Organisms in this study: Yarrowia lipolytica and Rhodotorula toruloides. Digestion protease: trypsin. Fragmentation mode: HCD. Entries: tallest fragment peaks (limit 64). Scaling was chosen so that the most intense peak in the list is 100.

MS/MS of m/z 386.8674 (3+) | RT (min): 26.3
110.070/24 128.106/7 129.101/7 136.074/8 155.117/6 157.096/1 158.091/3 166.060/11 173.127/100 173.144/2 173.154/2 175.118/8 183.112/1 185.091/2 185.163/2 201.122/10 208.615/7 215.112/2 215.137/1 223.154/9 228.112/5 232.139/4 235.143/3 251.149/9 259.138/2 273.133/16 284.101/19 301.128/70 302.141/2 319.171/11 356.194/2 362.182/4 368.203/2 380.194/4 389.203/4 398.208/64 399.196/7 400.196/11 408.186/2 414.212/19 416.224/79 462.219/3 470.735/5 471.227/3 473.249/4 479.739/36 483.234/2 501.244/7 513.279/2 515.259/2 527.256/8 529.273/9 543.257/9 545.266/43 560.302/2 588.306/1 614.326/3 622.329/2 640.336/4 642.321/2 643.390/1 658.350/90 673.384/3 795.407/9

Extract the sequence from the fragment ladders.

The precursor appears at m/z 386.8674 with charge 3+; its neutral mass is 1157.580 Da.

The y series is read from the C-terminus and starts from water plus a proton (19.018):
y1 175.118: +156.100 = R
y2 232.139: +57.021 = G
y3 319.171: +87.032 = S
y4 416.224: +97.053 = P
y5 545.266: +129.042 = tentatively E
y6 658.350: +113.084 = L/I
y7 795.407: +137.057 = H
Spacing between the final y ion and MH+: 363.18 = an unresolved gap

The b ladder begins at 1.007 (a proton) and is read from the N-terminus:
b2 201.122: +200.115 = maybe L/I + S, or T + V; order not shown
b4 501.244: +300.122 = maybe H + Y, or N + W; order not shown
b5 614.326: +113.082 = L/I

Between the cleavages of b 201.122 and y 795.407, by the precursor mass: 163.07 = Y

These steps get as far as [200.115 Da]YHL[129.042 Da]PSGR, leaving the gaps open. L = Leu or Ile.

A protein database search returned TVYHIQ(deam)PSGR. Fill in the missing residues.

200.115: TV, 200.116 by calculation
129.042: Q(deam), 129.043 by calculation
Total: 1157.583 Da calculated, 1157.580 Da from the precursor.

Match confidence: 0.99
Explained peaks:
ion	m/z
y1	175.118
y2	232.139
y3	319.171
y4	416.224
y4++	208.615
y5	545.266
y5++	273.133
y6	658.350
y7	795.407
y7++	398.208
y8++	479.739
y9++	529.273
b2	201.122
b4	501.244
b5	614.326
y1-NH3	158.091
y2-NH3	215.112
y3-NH3	302.141
y4-NH3	399.196
y5-H2O	527.256
y6-H2O	640.336
y7-H2O++	389.203
y8-H2O++	470.735
y8-NH3++	471.227
b2-H2O	183.112
b4-H2O	483.234
a2	173.127
a4	473.249
PS-CO internal	157.096
PS internal	185.091
HI-CO internal	223.154
HI internal	251.149
YH internal	301.128
HIQ(deam) internal	380.194
VYH internal	400.196
YHI internal	414.212
VYHI internal	513.279
YHIQ(deam) internal	543.257
Imm-H	110.070
Imm-Y	136.074